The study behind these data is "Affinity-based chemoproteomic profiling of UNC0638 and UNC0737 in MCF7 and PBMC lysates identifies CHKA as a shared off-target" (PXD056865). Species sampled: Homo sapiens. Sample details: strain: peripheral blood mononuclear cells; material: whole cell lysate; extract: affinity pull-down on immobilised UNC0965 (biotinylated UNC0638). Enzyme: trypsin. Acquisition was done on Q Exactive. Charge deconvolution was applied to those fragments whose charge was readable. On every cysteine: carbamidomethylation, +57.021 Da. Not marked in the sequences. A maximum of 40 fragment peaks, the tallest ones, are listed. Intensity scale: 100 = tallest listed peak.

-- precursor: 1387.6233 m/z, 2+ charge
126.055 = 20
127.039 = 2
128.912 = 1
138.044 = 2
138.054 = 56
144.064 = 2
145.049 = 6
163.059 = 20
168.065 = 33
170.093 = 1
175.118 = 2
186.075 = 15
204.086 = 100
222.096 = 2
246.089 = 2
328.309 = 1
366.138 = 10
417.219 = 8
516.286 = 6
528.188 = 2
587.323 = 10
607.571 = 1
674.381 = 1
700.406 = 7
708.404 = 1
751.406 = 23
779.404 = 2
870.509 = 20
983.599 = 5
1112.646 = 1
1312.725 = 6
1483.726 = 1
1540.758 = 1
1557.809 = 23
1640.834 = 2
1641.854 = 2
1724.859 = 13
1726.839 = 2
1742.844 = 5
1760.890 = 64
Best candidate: N[Glycan:HexNAc2Hex5]MSNQLGLLAVNQR
Conf.: fairly high, 90%
Monoisotopic mass: 2773.2322 Da | Intensity explained: 77% | Measured neutral mass: 2773.232 Da
Peak identities: HexNAc fragment oxonium = 138.054, HexNAc fragment oxonium = 144.064, HexNAc-2H2O oxonium = 168.065, y1 = 175.118, HexNAc-H2O oxonium = 186.075, HexNAc oxonium = 204.086, b2 = 246.089, HexHexNAc oxonium = 366.138, y3 = 417.219, y4 = 516.286, Hex2HexNAc oxonium = 528.188, y5 = 587.323, y6 = 700.406, Y0^2 = 779.404, y8 = 870.509, y9 = 983.599, y12 = 1312.725, Y0 = 1557.809, Y1 = 1760.890